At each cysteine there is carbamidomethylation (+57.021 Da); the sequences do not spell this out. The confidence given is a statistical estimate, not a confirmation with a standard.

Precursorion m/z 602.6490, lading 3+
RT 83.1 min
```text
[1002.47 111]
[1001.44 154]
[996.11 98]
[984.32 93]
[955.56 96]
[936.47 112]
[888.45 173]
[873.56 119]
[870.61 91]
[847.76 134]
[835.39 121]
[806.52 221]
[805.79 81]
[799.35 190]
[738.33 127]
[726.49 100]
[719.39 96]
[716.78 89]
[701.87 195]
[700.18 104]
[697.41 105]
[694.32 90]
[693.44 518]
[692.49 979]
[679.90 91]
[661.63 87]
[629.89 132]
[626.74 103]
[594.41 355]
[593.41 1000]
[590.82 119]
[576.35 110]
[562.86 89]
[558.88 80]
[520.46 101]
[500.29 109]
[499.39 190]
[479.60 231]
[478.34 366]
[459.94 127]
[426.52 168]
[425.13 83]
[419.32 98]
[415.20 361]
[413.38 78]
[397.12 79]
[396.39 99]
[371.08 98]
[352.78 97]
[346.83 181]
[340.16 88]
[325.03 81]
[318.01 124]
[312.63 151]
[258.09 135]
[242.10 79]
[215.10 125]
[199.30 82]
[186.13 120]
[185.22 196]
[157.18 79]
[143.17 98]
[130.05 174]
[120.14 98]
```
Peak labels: {"y4": 478.34, "y5 +N(deam)": 593.41, "y6 +V": 692.49, "y6²⁺": 346.83, "y8²⁺ +LI": 459.94, "b3 +GLS": 258.09, "b9": 888.45, "b10 +L": 1001.44, "y1-H2O": 157.18, "y5-NH3": 576.35, "a2": 143.17, "F immonium": 120.14, "y5 iso1": 594.41, "b10 iso1": 1002.47}
Suggested sequence: GLSEEEATALIVN(deam)GFVR (fairly confident, 90%)
Chemical formula: C79H128N20O28
Backbone bonds with an ion: 6 of 16
Stretches of unproven order: G1-S3, E4-A9, G14-R17

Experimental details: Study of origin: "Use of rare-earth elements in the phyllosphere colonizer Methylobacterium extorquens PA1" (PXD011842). Organism: Methylorubrum extorquens PA1. Sample conditions: strain: PA1; material: bacterial cells. The enzyme used for digestion was trypsin. The mass spectrometer used was Orbitrap Fusion, with HCD as the fragmentation method. MS2 resolution: low (0.5 m/z tolerance).